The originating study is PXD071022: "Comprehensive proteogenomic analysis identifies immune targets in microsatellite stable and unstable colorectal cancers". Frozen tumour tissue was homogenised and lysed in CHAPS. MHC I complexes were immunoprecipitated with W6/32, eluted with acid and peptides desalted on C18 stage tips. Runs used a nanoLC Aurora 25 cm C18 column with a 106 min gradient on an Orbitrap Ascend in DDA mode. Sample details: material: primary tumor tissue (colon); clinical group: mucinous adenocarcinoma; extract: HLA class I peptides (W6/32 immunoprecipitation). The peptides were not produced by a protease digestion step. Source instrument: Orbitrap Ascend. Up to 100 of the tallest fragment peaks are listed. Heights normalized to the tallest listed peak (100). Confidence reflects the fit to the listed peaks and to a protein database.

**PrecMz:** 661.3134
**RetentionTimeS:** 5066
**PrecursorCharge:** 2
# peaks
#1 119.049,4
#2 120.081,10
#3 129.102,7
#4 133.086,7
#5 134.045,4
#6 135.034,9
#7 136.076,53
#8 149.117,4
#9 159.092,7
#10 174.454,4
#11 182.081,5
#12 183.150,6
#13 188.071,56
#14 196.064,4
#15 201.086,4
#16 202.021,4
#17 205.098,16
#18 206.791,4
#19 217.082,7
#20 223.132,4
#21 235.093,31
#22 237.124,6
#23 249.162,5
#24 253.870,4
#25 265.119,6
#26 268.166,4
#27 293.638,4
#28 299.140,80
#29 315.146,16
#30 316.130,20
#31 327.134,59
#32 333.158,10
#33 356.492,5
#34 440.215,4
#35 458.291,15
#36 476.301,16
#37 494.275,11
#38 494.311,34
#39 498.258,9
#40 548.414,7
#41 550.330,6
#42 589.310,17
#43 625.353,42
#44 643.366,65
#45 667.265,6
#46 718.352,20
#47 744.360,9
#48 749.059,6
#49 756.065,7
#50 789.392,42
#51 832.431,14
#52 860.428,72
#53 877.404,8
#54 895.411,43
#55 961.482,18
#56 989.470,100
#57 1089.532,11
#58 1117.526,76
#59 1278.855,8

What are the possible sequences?
RLFGDEAAEQW, 0.99

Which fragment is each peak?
{"immonium F": 120.081, "immonium W": 159.092, "y1+": 205.098, "y2-H2O+": 315.146, "y2-NH3+": 316.130, "y2+": 333.158, "b5+": 589.310, "b6+": 718.352, "b7+": 789.392, "a8+": 832.431, "b8+": 860.428, "a9+": 961.482, "b9+": 989.470, "a10+": 1089.532, "b10+": 1117.526}

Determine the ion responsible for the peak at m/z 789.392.
That's b7+ at m/z 789.392, in other words the first 7 residues (RLFGDEA), charge 1+.

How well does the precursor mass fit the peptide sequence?
Theoretical m/z 661.3122; mass error +1.8 ppm.

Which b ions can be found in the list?
b5, b6, b7, b8, b9 and b10.

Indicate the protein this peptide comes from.
Peroxisomal leader peptide-processing protease (TYSND1, Q2T9J0), residues 149 to 159.